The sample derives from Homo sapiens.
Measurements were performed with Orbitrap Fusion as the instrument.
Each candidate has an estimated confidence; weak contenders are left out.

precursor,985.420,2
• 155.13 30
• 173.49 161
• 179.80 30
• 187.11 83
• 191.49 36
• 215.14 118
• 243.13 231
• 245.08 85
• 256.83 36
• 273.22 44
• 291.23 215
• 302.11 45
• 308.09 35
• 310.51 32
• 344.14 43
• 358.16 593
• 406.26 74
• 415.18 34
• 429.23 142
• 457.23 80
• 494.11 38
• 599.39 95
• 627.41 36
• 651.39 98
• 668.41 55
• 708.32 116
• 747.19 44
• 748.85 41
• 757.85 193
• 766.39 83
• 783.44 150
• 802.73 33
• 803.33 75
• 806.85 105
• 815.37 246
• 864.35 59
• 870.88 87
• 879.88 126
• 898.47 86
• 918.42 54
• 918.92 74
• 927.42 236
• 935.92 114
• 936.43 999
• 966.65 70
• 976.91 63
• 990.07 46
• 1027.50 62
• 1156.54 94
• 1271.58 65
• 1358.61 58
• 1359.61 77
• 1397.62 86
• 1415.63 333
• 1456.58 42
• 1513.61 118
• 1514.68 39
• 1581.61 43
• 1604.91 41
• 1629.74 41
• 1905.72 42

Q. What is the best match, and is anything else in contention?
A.
* IEDVGSDEEDDS[Phospho]GK[Label:13C(6)15N(2)]DK[Label:13C(6)15N(2)]K[Label:13C(6)15N(2)] | 99%

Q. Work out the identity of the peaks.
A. y1 = 155.13 | a2 = 215.14 | b2 = 243.13 | internal ED = 245.08 | y2-H2O = 273.22 | y2 = 291.23 | internal EDV = 344.14 | b3 = 358.16 | y3 = 406.26 | a4 = 429.23 | b4 = 457.23 | y5 = 599.39 | y6-H3PO4 = 668.41 | y13-H3PO4++ = 708.32 | y14-H3PO4++ = 757.85 | y6 = 766.39 | y7-H3PO4 = 783.44 | y14++ = 806.85 | y15-H3PO4++ = 815.37 | y15++ = 864.35 | y16-H3PO4++ = 879.88 | y8-H3PO4 = 898.47 | precursor-H3PO4++ = 936.43 | precursor-NH3++ = 976.91 | y9-H3PO4 = 1027.50 | y10-H3PO4 = 1156.54 | y11-H3PO4 = 1271.58 | y12-H3PO4 = 1358.61 | y12-H3PO4 M+1 = 1359.61 | y13-H3PO4 = 1415.63 | y12 = 1456.58 | y13 = 1513.61 | y14-H3PO4 = 1514.68 | b15-H3PO4 = 1581.61 | y15-H3PO4 = 1629.74

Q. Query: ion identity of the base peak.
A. m/z 936.43: precursor-H3PO4++, the whole peptide after loss of phosphoric acid.